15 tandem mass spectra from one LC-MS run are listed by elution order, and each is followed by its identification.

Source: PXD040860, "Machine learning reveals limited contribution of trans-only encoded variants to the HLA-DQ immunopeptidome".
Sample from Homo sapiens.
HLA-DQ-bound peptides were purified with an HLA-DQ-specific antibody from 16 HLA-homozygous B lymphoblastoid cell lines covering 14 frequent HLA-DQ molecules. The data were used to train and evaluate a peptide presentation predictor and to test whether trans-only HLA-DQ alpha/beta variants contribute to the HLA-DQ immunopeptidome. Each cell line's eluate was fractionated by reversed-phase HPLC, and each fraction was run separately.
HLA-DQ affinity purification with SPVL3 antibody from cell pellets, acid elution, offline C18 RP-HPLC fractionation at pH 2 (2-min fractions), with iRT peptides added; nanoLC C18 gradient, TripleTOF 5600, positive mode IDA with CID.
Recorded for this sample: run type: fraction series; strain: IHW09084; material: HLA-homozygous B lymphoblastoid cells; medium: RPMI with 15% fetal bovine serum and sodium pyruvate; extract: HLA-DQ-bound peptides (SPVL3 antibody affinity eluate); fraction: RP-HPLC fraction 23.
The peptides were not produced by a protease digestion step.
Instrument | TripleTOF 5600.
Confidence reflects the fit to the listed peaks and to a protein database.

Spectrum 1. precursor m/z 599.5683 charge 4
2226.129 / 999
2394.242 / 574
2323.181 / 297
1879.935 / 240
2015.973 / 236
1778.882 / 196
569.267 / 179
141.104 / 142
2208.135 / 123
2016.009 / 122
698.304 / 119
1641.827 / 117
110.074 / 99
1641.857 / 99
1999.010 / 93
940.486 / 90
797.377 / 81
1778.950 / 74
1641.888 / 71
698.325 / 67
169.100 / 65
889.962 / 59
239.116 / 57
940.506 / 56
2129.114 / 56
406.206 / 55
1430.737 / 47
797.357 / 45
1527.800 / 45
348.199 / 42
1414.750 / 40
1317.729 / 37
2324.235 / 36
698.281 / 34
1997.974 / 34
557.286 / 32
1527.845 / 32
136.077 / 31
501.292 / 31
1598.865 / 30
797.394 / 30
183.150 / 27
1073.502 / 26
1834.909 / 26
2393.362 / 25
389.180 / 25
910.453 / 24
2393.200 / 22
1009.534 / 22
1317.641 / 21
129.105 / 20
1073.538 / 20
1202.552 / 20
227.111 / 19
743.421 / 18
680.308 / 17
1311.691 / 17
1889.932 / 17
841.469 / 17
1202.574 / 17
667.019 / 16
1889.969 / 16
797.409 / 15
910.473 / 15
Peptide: APPIHTHGLIREYIVEYSRSG - very high, 99%
Modified residues: none
Interpreted peaks: H immonium (110.07) | Y immonium (136.08) | a2 (141.10) | b2 (169.10) | y4-NH3 (389.18) | y4 (406.21) | y5 (569.27) | y6-H2O (680.31) | y6 (698.30) | y7 (797.38) | y15^2 (889.96) | y8 (910.45) | y16^2 (940.49) | y9 (1073.54) | y10 (1202.57) | b14 (1598.87) | y14 (1641.86) | y15 (1778.95) | y16 (1879.94) | y17-H2O (1999.01) | y20 (2324.24)

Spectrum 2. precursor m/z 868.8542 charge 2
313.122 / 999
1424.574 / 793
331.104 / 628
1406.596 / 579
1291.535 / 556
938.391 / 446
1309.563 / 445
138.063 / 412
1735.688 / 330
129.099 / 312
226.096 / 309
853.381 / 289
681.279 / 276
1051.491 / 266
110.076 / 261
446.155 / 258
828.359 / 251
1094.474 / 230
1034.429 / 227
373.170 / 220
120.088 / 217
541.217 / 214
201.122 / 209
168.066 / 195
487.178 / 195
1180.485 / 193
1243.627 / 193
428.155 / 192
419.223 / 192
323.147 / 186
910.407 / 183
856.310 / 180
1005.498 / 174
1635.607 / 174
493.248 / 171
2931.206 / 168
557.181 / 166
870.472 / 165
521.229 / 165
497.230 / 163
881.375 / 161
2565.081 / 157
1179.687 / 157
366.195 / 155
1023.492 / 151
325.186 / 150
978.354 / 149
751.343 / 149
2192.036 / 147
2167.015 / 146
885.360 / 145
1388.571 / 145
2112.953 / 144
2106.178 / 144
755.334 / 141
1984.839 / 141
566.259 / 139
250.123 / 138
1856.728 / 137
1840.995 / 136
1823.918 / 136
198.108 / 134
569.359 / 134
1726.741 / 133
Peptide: DSQDLGQHGLEEDFM(+15.99) - very high, 98%
Modified residues: oxidation on M15
Interpreted peaks: y2 (313.12) | internal-GQH (323.15) | y3 (428.16) | b4 (446.16) | b5-H2O (541.22) | y4 (557.18) | a8 (853.38) | b8 (881.38) | a9 (910.41) | b9 (938.39) | a10 (1023.49) | b10 (1051.49) | b12-H2O (1291.54) | b12 (1309.56) | y12-H2O (1388.57) | y12 (1406.60) | b13 (1424.57)

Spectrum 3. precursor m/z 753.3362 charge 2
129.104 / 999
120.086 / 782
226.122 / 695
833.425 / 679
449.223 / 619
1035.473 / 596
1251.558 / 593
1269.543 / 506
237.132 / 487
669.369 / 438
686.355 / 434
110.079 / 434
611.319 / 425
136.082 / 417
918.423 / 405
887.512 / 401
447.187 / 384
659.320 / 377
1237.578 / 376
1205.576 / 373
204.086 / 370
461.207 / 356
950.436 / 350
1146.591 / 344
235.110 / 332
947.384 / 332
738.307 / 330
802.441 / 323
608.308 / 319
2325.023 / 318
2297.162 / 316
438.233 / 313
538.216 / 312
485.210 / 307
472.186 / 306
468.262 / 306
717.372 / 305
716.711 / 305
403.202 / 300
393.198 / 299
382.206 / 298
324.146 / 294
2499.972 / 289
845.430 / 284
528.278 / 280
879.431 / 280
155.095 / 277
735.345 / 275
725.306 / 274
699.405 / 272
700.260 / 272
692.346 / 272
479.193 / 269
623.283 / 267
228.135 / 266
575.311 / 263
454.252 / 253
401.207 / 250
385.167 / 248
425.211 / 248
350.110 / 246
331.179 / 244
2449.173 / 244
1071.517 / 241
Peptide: KMALNQFSDM(+15.99)SFA - high, 90%
Modified residues: oxidation on M10
Interpreted peaks: y3 (324.15) | b3 (331.18) | b6 (686.36) | b7 (833.43) | b9 (1035.47) | b11 (1269.54)

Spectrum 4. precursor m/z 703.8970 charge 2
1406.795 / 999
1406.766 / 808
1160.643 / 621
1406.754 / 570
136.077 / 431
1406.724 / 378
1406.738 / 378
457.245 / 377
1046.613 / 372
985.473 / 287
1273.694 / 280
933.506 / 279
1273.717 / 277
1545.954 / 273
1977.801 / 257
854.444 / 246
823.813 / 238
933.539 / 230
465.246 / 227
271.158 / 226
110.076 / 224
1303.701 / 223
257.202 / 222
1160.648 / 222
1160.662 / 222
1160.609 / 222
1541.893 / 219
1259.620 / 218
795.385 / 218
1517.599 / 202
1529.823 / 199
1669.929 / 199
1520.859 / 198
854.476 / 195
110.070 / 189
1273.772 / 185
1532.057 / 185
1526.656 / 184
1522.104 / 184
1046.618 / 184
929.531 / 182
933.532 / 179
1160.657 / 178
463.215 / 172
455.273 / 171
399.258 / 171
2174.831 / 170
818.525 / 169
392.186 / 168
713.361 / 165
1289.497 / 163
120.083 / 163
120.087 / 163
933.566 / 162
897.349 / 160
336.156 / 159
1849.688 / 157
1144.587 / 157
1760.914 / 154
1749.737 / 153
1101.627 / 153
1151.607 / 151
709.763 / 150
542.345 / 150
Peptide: KKLTAYLDLNLD - high, 90%
Modified residues: none
Interpreted peaks: Y immonium (136.08) | b2 (257.20) | b7 (818.53) | b8 (933.54) | b9 (1046.62) | b10 (1160.66) | b11 (1273.77) | precursor (1406.80)

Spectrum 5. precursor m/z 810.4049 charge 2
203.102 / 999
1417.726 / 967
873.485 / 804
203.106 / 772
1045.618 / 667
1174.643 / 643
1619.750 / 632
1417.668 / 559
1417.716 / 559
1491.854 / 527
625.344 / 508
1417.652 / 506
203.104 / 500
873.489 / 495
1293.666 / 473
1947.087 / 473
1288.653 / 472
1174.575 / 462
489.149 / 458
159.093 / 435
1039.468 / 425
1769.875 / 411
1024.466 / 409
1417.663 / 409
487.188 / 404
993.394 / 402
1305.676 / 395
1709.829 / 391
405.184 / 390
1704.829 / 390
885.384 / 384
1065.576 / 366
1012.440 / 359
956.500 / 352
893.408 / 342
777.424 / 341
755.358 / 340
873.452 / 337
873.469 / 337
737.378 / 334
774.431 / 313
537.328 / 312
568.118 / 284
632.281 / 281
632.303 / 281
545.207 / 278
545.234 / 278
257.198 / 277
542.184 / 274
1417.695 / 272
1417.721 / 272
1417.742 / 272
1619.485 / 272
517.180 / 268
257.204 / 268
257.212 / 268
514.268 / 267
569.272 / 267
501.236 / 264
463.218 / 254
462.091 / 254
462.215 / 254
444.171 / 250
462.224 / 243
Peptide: KLQFWAVTAENEPS - high, 90%
Modified residues: none
Interpreted peaks: W immonium (159.09) | y2 (203.10) | b6 (774.43) | b7 (873.49) | b10 (1174.64) | b11 (1288.65) | b12 (1417.72)

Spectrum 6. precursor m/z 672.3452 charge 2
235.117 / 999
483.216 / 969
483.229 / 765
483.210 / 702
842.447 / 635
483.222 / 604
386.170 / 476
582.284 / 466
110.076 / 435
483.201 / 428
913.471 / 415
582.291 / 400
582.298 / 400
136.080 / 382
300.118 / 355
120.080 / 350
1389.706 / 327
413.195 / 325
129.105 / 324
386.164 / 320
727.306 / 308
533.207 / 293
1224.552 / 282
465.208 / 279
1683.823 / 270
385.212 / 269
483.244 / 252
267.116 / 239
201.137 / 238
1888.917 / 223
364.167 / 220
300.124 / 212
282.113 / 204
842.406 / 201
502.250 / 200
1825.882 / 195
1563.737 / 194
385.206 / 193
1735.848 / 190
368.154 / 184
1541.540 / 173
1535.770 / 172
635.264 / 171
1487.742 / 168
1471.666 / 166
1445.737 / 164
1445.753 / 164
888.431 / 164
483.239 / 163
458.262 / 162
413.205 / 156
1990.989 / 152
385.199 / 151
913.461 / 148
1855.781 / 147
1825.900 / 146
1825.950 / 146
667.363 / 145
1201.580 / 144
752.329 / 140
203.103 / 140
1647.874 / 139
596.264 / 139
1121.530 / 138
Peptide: ETSLAFIVPHET - high, 90%
Modified residues: none
Interpreted peaks: F immonium (120.08) | a2 (203.10) | b3-H2O (300.12) | y3-H2O (368.15) | y3 (386.17) | b4-H2O (413.21) | y4-H2O (465.21) | y4 (483.22) | b5 (502.25) | y5 (582.29) | y7 (842.45) | y8 (913.47)

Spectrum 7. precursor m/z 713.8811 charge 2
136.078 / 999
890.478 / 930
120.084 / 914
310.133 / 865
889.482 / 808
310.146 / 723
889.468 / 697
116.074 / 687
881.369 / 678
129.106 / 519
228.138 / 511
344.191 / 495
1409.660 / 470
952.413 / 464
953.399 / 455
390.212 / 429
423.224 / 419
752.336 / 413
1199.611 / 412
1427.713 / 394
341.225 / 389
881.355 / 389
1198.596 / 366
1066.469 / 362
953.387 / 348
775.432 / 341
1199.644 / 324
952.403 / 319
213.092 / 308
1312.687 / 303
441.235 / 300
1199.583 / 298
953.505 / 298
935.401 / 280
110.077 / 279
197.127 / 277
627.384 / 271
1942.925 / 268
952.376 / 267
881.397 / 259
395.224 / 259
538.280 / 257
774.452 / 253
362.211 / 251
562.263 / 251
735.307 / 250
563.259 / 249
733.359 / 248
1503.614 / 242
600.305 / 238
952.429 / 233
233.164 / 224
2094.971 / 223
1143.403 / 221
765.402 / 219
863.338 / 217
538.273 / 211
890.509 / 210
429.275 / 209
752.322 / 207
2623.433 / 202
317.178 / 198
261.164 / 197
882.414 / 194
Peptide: AGVIKSAFDPPDIP - very high, 99%
Modified residues: none
Interpreted peaks: b3 (228.14) | b4 (341.23) | y4-H2O (423.22) | y4 (441.24) | y5 (538.28) | b7 (627.38) | b8 (774.45) | b9 (889.48) | b12 (1198.60) | y11 (1199.64)

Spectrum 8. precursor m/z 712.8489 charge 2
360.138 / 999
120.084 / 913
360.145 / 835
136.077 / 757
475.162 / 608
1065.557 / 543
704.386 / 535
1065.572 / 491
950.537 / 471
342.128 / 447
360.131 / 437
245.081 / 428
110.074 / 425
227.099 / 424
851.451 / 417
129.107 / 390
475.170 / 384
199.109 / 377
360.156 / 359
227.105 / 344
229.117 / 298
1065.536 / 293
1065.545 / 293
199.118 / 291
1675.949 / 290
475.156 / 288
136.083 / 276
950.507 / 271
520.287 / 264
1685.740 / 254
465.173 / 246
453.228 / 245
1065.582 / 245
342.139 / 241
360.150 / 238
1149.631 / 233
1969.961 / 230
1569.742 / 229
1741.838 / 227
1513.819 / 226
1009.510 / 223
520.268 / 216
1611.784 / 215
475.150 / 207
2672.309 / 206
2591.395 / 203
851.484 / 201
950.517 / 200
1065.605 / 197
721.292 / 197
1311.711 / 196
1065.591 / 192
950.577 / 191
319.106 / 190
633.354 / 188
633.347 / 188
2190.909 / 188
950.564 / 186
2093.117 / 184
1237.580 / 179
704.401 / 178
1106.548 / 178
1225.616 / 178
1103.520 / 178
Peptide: YLKDLAFVDPED - very high, 99%
Modified residues: none
Interpreted peaks: Y immonium (136.08) | y2-H2O (245.08) | y3-H2O (342.13) | y3 (360.14) | y4 (475.17) | b4 (520.27) | b5 (633.35) | b6 (704.40) | y6 (721.29) | b7 (851.45) | b8 (950.54) | b9 (1065.56)

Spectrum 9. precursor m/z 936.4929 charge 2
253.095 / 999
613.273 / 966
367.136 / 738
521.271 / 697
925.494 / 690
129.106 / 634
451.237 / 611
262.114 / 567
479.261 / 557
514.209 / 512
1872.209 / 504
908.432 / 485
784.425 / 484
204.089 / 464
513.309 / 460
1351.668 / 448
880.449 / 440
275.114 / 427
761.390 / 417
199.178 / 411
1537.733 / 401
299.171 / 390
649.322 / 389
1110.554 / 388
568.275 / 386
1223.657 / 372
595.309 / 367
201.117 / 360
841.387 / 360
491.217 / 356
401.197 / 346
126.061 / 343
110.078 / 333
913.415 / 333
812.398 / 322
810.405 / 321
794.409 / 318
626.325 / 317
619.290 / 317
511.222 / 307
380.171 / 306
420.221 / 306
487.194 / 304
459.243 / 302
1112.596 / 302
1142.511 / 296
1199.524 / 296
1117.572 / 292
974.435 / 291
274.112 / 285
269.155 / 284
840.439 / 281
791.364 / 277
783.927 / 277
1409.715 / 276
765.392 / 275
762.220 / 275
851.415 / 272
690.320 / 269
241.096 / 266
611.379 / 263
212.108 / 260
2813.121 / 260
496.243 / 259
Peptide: DHNFVKAINAIQKSWT - very high, 99%
Modified residues: none
Interpreted peaks: b2 (253.10) | internal-AIN (299.17) | b3 (367.14) | b4 (514.21) | y4 (521.27) | b5 (613.27) | y5 (649.32) | b14^2 (783.93) | b14^2 13C (784.43) | b7-H2O (794.41) | b7 (812.40) | b8 (925.49) | b10 (1110.55) | b11 (1223.66)

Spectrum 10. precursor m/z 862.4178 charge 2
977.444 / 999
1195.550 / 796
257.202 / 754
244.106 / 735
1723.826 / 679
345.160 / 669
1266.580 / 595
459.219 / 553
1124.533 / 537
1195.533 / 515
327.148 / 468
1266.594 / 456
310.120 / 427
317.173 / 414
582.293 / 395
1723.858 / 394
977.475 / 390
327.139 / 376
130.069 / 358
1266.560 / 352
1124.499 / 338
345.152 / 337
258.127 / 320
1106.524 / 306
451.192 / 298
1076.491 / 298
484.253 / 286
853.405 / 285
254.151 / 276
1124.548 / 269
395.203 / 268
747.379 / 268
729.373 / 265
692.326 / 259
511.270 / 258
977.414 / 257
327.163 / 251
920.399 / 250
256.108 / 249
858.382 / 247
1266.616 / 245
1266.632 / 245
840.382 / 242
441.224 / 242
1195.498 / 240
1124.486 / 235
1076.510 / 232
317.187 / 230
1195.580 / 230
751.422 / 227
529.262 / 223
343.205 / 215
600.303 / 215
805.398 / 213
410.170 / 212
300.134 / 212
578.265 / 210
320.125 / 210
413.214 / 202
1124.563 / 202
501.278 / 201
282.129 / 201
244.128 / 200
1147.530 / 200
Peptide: WGTLAAFGDLNSDKQT - very high, 99%
Modified residues: none
Interpreted peaks: b2 (244.11) | b3-H2O (327.15) | b3 (345.15) | internal-SDKQ (459.22) | b5-H2O (511.27) | y5 (578.27) | b6-H2O (582.29) | b6 (600.30) | y6 (692.33) | b7-H2O (729.37) | b7 (747.38) | y7 (805.40) | precursor-H2O^2 (853.41) | y9 (977.44) | y10-H2O (1106.52) | y10 (1124.53) | y11 (1195.55) | y12 (1266.59) | precursor (1723.83)

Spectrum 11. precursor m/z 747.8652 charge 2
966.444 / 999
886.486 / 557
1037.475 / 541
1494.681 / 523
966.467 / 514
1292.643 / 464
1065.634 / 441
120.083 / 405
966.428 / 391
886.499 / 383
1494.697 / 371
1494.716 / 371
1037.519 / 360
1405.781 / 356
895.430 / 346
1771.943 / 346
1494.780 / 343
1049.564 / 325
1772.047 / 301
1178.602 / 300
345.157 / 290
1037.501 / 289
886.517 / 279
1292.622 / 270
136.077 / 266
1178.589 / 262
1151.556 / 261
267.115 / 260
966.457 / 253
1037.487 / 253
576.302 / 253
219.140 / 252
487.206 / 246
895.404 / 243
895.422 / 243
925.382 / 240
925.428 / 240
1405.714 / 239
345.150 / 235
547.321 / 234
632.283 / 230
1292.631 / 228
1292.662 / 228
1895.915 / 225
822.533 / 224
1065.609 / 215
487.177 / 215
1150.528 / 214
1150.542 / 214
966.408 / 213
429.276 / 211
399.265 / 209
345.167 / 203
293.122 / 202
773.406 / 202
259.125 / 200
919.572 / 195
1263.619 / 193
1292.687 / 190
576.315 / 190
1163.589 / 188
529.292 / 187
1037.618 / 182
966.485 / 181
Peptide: WGTLAAFGDLNSDK - high, 90%
Modified residues: none
Interpreted peaks: F immonium (120.08) | b3 (345.16) | y5 (576.30) | y8 (895.42) | y9 (966.46) | y10 (1037.49)

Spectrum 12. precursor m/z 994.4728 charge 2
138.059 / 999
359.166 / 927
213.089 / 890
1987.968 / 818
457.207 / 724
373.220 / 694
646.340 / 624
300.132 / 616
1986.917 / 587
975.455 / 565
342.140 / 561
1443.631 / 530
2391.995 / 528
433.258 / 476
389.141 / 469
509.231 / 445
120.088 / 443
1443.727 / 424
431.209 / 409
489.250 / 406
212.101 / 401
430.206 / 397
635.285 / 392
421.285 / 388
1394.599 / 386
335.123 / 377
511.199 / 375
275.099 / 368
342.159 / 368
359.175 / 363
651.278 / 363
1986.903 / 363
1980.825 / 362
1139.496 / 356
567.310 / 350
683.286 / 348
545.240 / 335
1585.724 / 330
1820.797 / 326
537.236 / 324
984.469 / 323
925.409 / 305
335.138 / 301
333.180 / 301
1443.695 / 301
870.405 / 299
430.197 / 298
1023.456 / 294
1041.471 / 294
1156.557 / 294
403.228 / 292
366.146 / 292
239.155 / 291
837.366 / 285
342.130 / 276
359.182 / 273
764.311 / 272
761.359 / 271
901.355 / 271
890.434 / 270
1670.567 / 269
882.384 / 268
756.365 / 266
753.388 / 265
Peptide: NPFADPDLNNPFKDPSVT - high, 90%
Modified residues: none
Interpreted peaks: b2 (212.10) | b3-NH3 (342.14) | b3 (359.18) | b4 (430.21) | b5 (545.24) | y6 (646.34) | b8 (870.41) | y13 (1443.73) | b14 (1585.72)

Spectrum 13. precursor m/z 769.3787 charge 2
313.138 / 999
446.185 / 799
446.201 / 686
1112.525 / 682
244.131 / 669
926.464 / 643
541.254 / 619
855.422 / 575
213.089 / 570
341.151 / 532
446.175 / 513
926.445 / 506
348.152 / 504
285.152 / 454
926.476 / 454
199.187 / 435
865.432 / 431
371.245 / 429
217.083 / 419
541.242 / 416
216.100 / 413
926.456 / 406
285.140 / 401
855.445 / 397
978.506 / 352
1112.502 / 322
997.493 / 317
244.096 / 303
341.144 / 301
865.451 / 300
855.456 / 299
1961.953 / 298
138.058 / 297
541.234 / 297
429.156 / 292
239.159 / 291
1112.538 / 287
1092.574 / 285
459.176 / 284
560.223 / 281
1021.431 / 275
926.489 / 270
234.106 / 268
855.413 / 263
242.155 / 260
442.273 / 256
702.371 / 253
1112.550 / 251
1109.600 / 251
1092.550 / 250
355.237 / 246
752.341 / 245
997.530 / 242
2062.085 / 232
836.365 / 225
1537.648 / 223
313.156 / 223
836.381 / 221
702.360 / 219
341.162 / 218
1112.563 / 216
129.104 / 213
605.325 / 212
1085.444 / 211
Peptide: IIQAEFYLNPDQS - very high, 99%
Modified residues: none
Interpreted peaks: y2-H2O (216.10) | y2-NH3 (217.08) | y2 (234.11) | b3 (355.24) | y4-NH3 (429.16) | y4 (446.19) | y5 (560.22) | b6 (702.37) | y7 (836.38) | b7 (865.45) | b9 (1092.57) | y9 (1112.50)

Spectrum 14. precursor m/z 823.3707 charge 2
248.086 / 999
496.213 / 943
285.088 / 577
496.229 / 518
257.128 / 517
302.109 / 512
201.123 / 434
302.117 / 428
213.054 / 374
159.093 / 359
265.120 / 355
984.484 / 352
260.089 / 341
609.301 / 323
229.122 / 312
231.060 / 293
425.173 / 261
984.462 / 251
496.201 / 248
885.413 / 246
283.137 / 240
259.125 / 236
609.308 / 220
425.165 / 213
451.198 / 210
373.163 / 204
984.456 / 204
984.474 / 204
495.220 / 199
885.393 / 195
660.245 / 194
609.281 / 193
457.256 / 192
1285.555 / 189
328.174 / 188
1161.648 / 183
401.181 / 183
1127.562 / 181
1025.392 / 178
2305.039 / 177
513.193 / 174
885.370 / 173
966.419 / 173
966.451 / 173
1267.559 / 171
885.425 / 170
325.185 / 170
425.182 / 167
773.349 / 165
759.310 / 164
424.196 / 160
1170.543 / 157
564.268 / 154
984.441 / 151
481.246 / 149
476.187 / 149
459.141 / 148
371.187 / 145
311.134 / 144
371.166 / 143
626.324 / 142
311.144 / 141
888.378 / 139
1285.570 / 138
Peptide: QGAANALSGDVWDIDN - high, 90%
Modified residues: none
Interpreted peaks: W immonium (159.09) | y2-NH3 (231.06) | y2 (248.09) | b3 (257.13) | internal-SGD (260.09) | b4-NH3 (311.13) | internal-DVW (401.18) | b5-H2O (424.20) | b5-NH3 (425.18) | b6-NH3 (496.21) | b7-NH3 (609.30) | b7 (626.32) | b10 (885.41) | b11-H2O (966.45) | b11 (984.47) | b12 (1170.54) | b13-H2O (1267.56) | b13 (1285.57)

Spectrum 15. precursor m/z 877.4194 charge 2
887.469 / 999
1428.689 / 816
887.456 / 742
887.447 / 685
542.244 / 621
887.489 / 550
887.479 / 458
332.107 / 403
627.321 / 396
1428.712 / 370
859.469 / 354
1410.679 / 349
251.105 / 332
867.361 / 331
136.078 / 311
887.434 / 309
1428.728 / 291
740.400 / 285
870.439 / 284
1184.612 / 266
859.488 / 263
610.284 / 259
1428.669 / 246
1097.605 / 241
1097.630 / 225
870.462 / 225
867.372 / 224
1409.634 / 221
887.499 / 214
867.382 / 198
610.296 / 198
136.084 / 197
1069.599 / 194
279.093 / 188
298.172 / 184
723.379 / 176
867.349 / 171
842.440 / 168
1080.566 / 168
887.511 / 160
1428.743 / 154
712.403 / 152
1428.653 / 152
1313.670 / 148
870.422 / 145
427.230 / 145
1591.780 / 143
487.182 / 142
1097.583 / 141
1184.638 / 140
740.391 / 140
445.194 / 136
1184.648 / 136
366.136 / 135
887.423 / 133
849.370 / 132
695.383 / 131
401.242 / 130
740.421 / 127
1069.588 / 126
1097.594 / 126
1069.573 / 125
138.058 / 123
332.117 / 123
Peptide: QDLNRIFPLSEDYSG - very high, 99%
Modified residues: none
Interpreted peaks: Y immonium (136.08) | internal-SED (332.11) | internal-LSED (445.19) | internal-PLSED (542.24) | b5-NH3 (610.30) | b5 (627.32) | a6 (712.40) | b6-NH3 (723.38) | b6 (740.40) | y8-H2O (849.37) | y8 (867.37) | b7-NH3 (870.44) | b7 (887.47) | b9-NH3 (1080.57) | b9 (1097.61) | b10 (1184.64) | b11 (1313.67) | b12-H2O (1410.68) | b12 (1428.71) | b13 (1591.78)